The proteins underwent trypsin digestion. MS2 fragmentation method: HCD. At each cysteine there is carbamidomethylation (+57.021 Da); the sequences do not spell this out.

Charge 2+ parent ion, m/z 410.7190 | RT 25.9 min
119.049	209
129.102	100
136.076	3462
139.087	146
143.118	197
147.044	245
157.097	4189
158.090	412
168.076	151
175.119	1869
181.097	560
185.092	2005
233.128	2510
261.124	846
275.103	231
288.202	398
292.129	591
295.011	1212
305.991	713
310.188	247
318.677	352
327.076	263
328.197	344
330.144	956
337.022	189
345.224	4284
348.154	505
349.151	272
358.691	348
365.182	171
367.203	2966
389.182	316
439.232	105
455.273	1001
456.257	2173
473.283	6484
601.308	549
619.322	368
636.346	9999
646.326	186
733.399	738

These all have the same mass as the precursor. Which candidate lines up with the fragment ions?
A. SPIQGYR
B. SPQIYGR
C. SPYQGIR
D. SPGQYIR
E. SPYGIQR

SPYQGIR, candidate C. Matched fragment ions of the b and y series: 7 for A, 7 for B, 11 for C, 8 for D and 9 for E.

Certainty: 0.99
Annotated peaks:
136.076 Imm-Y
157.097 a2
158.090 y1-NH3
175.119 y1
185.092 b2
233.128 internal PY-CO
261.124 internal PY
288.202 y2
292.129 internal YQ
318.677 y5 2+
328.197 y3-NH3
330.144 b3-H2O
345.224 y3
348.154 b3
349.151 internal YQG
358.691 y6-NH3 2+
367.203 y6 2+
389.182 internal PYQ
455.273 y4-H2O
456.257 y4-NH3
473.283 y4
619.322 y5-NH3
636.346 y5
646.326 b6
733.399 y6